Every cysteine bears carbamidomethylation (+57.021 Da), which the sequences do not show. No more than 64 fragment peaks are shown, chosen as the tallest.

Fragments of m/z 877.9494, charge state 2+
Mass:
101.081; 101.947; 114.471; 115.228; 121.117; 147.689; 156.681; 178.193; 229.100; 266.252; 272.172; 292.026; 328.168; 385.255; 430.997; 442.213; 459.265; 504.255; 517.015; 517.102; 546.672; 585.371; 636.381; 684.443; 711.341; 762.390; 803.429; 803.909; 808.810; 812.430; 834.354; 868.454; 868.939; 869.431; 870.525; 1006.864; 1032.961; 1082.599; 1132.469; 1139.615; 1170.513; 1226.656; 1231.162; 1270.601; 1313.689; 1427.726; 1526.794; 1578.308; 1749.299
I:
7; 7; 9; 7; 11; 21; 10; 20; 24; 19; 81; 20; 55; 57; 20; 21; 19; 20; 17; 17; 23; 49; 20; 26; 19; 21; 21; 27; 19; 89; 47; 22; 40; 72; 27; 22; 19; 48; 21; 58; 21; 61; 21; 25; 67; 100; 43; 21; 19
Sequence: MPVNSSGPDWVTVIPR
Estimated confidence: 0.99
Not ruled out: none
Modifications: none | Molecular formula: C78H123N21O23S | Intensity explained: 65% | Cleavages seen: 12 of 15 | Order not shown by the fragments: P8-D9, T12-V13, P15-R16
What each peak is: [(229.100, "b2"), (272.172, "y2"), (328.168, "b3"), (385.255, "y3"), (442.213, "b4"), (585.371, "y5"), (684.443, "y6"), (803.429, "y15-H2O 2+"), (803.909, "y15-NH3 2+"), (812.430, "y15 2+"), (868.939, "prec-H2O 2+"), (869.431, "prec-NH3 2+"), (870.525, "y7"), (1082.599, "y9"), (1139.615, "y10"), (1170.513, "b11"), (1226.656, "y11"), (1313.689, "y12"), (1427.726, "y13"), (1526.794, "y14")]

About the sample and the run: Sample conditions: run type: standard. The technique used to fragment the peptides was HCD. The peptides are synthetic standards.